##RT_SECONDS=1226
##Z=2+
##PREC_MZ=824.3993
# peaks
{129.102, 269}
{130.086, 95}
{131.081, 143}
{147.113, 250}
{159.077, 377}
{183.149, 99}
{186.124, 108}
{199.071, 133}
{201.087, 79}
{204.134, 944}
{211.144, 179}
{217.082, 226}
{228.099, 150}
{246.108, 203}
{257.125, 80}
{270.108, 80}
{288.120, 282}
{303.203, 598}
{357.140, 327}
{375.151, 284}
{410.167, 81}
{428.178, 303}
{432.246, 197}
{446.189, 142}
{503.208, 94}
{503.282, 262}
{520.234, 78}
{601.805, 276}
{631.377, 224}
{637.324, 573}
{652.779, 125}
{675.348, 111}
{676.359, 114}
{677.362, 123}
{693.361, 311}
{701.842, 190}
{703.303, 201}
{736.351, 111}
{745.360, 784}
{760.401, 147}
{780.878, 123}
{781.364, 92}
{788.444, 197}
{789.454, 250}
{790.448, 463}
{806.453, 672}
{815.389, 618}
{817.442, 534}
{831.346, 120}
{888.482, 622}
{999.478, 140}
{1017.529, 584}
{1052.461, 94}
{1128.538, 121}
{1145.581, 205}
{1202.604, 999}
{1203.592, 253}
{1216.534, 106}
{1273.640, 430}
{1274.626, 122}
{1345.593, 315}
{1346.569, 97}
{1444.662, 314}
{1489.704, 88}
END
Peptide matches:
  SASEAGQEAGEKAEVGK, fairly high
Formula: C66H110N20O29
Calculated monoisotopic mass: 1646.7748 Da
Error: +5.6 ppm
Share of listed intensity explained: 76%
Bond coverage: 15 of 16
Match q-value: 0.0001
Observed mass: 1646.784 Da
Residues the ladder does not order: G10-E11
What each peak is:
y1	147.113
y2	204.134
y3	303.203
y4	432.246
y5	503.282
y6	631.377
y8	817.442
y9	888.482
y10	1017.529
y11	1145.581
y12	1202.604
y12^2	601.805
y13	1273.640
y13^2	637.324
y14^2	701.842
y15	1489.704
y15^2	745.360
y16^2	780.878
b2	159.077
b3	246.108
b4	375.151
b5	446.189
b6	503.208
b9	831.346
b13	1216.534
b14	1345.593
b15	1444.662
y1-18	129.102
y1-17	130.086
y2-18	186.124
y15-18^2	736.351
b3-18	228.099
b4-18	357.140
b5-18	428.178
a2	131.081
precursor-18^2	815.389
internal SE-18	199.071
internal EA	201.087
internal SE	217.082
internal AGQ	257.125
internal ASE-18	270.108
internal ASE	288.120

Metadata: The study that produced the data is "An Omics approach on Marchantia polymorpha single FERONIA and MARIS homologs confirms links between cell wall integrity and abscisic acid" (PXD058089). The sample was obtained from Marchantia polymorpha. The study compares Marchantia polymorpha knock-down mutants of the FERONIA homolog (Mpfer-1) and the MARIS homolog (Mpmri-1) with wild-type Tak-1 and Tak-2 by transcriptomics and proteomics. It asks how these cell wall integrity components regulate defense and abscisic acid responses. Sample conditions: run type: fraction series; material: thallus with rhizoids; pooled conditions: Tak-1, Tak-2, Mpfer-1, Mpmri-1; extract: strong cation exchange fractionation; fraction: SCX fraction 5. Protein cleavage by trypsin. Run on Q Exactive Plus, fragmented with HCD.